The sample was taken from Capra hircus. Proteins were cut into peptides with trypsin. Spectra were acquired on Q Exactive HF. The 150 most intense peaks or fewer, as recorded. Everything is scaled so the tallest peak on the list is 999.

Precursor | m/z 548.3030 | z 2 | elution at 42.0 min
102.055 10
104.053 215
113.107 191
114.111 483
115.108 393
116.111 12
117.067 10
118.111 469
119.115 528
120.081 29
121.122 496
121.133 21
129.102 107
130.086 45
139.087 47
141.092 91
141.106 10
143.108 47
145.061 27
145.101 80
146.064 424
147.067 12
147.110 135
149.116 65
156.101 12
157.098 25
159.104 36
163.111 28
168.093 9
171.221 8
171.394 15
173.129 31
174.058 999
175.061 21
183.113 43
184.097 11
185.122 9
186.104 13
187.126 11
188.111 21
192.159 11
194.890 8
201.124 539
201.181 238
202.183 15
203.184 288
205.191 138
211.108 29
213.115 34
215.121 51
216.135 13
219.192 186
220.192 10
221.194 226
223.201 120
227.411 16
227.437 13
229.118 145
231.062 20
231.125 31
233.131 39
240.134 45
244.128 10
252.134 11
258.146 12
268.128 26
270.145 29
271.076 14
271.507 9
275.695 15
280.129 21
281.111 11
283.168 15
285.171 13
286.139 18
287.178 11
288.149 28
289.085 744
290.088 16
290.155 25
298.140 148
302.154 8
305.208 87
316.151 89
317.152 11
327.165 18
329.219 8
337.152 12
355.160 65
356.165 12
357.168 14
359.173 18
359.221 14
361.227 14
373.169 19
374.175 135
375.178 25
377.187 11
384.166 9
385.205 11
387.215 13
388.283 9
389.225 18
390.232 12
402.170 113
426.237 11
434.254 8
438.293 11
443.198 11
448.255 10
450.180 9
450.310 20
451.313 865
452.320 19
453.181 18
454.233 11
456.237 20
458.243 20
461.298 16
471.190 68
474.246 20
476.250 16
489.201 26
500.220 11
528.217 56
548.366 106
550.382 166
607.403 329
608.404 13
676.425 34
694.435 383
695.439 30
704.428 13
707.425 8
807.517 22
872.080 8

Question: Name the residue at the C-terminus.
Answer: It is lysine (K).

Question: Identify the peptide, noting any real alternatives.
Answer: (+42.01)-MDLSGVK(+304.21), 0.99

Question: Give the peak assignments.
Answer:
m/z 451.313: y1
m/z 550.382: y2
m/z 607.403: y3
m/z 694.435: y4
m/z 807.517: y5
m/z 174.058: b1
m/z 289.085: b2
m/z 402.170: b3
m/z 489.201: b4
m/z 676.425: y4-H2O
m/z 271.076: b2-H2O
m/z 471.190: b4-H2O
m/z 528.217: b5-H2O
m/z 146.064: a1
m/z 374.175: a3
m/z 129.102: int. GV-CO
m/z 145.061: int. SG
m/z 157.098: int. GV
m/z 173.129: int. LS-CO
m/z 183.113: int. LS-H2O
m/z 201.124: int. LS
m/z 229.118: int. DL
m/z 244.128: int. SGV
m/z 298.140: int. DLS-H2O
m/z 316.151: int. DLS
m/z 373.169: int. DLSG
m/z 104.053: imm M
m/z 305.208: tag ion
m/z 113.107: reporter
m/z 114.111: reporter
m/z 115.108: reporter
m/z 116.111: reporter
m/z 118.111: reporter
m/z 119.115: reporter
m/z 121.122: reporter
m/z 147.067: a1 M+1
m/z 175.061: b1 M+1
m/z 290.088: b2 M+1
m/z 317.152: int. DLS M+1
m/z 375.178: a3 M+1
m/z 452.320: y1 M+1
m/z 608.404: y3 M+1
m/z 695.439: y4 M+1

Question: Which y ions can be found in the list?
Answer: y1, y2, y3, y4 and y5.